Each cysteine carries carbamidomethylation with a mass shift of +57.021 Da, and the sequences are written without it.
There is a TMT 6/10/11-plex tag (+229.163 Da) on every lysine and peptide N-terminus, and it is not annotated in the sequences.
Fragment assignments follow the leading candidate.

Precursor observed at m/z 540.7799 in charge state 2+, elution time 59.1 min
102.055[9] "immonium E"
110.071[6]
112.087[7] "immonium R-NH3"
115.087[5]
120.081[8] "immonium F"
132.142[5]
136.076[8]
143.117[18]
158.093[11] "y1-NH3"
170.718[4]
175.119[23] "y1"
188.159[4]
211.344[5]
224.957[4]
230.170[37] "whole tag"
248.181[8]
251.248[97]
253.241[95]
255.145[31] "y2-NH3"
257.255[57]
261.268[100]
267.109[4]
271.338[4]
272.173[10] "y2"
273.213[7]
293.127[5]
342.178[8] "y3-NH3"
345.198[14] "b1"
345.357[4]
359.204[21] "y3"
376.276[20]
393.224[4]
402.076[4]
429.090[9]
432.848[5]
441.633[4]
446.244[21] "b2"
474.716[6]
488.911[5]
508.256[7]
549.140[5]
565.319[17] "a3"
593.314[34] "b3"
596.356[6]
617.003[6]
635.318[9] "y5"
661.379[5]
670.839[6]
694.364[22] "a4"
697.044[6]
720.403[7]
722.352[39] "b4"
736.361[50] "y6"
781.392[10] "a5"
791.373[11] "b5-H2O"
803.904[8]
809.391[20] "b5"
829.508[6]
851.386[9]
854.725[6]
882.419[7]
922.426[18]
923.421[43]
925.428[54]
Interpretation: DTFESPR [99%]
PTMs: only the fixed ones
Calculated monoisotopic mass: 1079.5450 Da
Matched intensity: 37%
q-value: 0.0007
Organism: Mytilus galloprovincialis
Residues the ladder does not order: none

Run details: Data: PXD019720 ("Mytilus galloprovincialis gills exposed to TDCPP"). Derived from Mytilus galloprovincialis. Experimental condition: run type: fraction series; material: gills; mixed conditions: control, solvent control (acetone) and TDCPP 10 µg/L at 7 and 28 days; extract: high pH reversed-phase peptide fraction; fraction: fraction 1. Digestion: trypsin. Data acquired on LTQ Orbitrap Elite.